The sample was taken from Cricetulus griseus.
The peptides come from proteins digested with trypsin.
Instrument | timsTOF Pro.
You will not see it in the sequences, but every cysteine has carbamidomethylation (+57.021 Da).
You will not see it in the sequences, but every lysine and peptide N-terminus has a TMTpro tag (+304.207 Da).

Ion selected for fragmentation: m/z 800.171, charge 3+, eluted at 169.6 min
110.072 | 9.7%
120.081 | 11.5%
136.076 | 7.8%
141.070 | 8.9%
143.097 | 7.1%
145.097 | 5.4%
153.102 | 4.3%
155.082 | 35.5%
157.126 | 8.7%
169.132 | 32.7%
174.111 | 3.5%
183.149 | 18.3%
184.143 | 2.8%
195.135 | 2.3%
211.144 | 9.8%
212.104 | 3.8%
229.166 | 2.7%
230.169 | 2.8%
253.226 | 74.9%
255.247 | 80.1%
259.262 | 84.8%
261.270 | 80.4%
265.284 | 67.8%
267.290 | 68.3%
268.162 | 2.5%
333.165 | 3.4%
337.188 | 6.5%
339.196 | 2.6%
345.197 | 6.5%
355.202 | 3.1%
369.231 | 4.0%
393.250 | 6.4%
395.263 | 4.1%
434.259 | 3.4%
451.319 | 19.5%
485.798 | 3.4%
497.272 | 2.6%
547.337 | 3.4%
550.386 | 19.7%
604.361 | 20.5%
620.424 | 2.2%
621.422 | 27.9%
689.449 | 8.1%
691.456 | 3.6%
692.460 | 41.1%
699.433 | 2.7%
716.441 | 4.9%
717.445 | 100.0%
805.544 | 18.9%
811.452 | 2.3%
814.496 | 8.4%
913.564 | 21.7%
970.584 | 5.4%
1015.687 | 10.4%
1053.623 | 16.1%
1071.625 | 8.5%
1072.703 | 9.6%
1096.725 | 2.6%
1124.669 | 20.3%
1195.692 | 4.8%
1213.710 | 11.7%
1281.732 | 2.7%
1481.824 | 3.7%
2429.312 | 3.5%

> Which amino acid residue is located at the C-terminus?
That is lysine (K).

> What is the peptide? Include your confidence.
ELGLPVGTAAIGPIIAAVK
Est. probability: 0.99
Lower-ranked matches: none close

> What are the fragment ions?
451.319 y1
550.386 y2
621.422 y3
692.460 y4
805.544 y5
1015.687 y7
1072.703 y8
434.259 b1
547.337 b2
604.361 b3
717.445 b4
814.496 b5
913.564 b6
970.584 b7
1071.625 b8
1213.710 b10
699.433 b4-18
1053.623 b8-18
1124.669 b9-18
1195.692 b10-18
689.449 a4
395.263 internal PIIA
497.272 internal PVGTAA

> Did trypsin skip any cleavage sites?
No missed sites.

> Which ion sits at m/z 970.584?
m/z 970.584 corresponds to b7, i.e. the first 7 residues (ELGLPVG), charge 1+.

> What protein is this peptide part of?
Zinc phosphodiesterase ELAC protein 2 (Elac2, A0A9J7GFK2), residues 264 to 282.